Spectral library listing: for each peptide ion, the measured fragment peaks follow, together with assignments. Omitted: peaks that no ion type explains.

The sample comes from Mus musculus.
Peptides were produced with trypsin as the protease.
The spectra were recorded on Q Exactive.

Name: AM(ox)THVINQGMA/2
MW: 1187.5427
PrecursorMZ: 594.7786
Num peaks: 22
101.0710 180 immonium Q
104.0530 999 immonium M
110.0720 30 immonium H
155.0820 40 b2-CH4SO+
161.0750 170 internal GM-CO
186.0880 30 internal QG
189.0690 150 internal GM
221.0950 240 y2+
243.1080 180 internal NQ
278.1170 30 y3+
392.1950 170 b7++
447.7130 50 b8-NH3++
456.2240 210 b8++
476.2220 300 b9-NH3++
484.7340 230 b9++
528.2600 80 a5+
556.2580 250 b5+
669.3380 210 b6+
783.3790 180 b7+
911.4330 90 b8+
951.4250 130 b9-NH3+
968.4630 669 b9+
Probability correct: 0.95

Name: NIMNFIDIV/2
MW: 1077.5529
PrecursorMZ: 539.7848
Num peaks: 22
104.0530 130 immonium M
118.0860 999 y1+
120.0810 280 immonium F
200.1390 819 a2+
228.1340 639 b2+
231.1700 250 y2+
234.1220 60 internal NF-CO
246.0910 300 internal MN
262.1180 170 internal NF
359.1750 210 b3+
376.1870 60 internal FID
393.1580 270 internal MNF
456.1850 40 b4-NH3+
473.2160 260 b4+
490.2290 250 internal NFID
506.2400 50 internal IMNF
592.2920 70 a5+
603.2580 180 b5-NH3+
620.2860 599 b5+
733.3710 40 b6+
831.3700 60 b7-NH3+
848.3900 140 b7+
Probability correct: 0.99

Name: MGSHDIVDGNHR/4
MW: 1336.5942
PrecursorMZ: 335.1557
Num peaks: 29
104.0530 999 immonium M
110.0720 649 immonium H
112.0870 40 immonium R-NH3
156.5930 130 y2++
175.1190 320 y1+
201.1240 280 internal DI-CO
205.1010 40 y3-NH3++
229.1180 110 internal DI
233.6110 160 y4-NH3++
242.1250 430 y4++
253.0930 160 internal HD
264.1090 40 internal GSH-H2O
282.1200 60 internal GSH
299.6390 230 y5++
312.1770 250 y2+
349.1700 220 y6++
354.8400 200 y9+++
366.1800 50 internal HDI
383.8530 60 y10+++
397.1440 420 internal GSHD
402.8580 130 y11+++
409.1960 40 y3-NH3+
426.2210 100 y3+
463.2260 50 y8++
466.2160 130 y4-NH3+
483.2420 460 y4+
581.2440 190 y5-NH3+
598.2680 609 y5+
697.3360 200 y6+
Probability correct: 0.99